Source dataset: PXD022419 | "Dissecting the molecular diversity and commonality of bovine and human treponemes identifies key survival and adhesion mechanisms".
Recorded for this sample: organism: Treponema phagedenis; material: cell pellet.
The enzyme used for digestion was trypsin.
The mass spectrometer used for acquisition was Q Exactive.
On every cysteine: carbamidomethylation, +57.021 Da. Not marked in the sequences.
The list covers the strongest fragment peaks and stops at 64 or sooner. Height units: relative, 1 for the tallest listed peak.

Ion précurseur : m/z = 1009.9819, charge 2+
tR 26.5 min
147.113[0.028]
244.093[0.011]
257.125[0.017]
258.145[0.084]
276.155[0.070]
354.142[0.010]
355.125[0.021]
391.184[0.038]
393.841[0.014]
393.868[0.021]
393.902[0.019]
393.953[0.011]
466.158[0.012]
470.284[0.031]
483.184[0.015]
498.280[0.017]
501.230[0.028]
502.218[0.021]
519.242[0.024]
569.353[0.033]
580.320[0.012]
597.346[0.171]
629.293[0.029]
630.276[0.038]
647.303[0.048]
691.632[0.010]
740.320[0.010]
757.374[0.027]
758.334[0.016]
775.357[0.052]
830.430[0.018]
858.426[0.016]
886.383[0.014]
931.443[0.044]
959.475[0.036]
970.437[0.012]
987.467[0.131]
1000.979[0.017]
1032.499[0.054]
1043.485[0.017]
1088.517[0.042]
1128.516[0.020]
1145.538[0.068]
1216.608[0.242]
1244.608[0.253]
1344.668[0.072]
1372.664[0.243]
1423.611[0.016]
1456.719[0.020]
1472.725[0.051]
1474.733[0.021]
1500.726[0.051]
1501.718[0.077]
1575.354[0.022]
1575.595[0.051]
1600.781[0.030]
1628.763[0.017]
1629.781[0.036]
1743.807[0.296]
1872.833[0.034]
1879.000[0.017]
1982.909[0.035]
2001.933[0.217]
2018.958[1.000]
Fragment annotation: y1 (147.113) | y2 (276.155) | y3 (391.184) | y4 (519.242) | y5 (647.303) | y6 (775.357) | y8 (931.443) | y9 (1032.499) | b4 (498.280) | b5 (597.346) | b6 (757.374) | b7 (858.426) | b8 (987.467) | b9 (1088.517) | b10 (1145.538) | b11 (1244.608) | b12 (1372.664) | b13 (1500.726) | b14 (1628.763) | b15 (1743.807) | b16 (1872.833) | y2-H2O (258.145) | y4-H2O (501.230) | y4-NH3 (502.218) | y5-H2O (629.293) | y5-NH3 (630.276) | y6-NH3 (758.334) | b5-NH3 (580.320) | b8-NH3 (970.437) | b10-NH3 (1128.516) | a4 (470.284) | a5 (569.353) | a7 (830.430) | a8 (959.475) | a11 (1216.608) | a12 (1344.668) | a13 (1472.725) | a14 (1600.781) | precursor-H2O++ (1000.979) | precursor (2018.958) | internal QD (244.093) | internal QQ (257.125) | b13 isotope (1501.718)
Possible identities:
  RNNLVCTETGVQQQDEK 99%
Modified residues: only the fixed ones
Calculated mass: 2017.9487 Da
Backbone bonds with an ion: 13 of 16
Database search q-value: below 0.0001
Order not fixed by the main ion series: R1-L4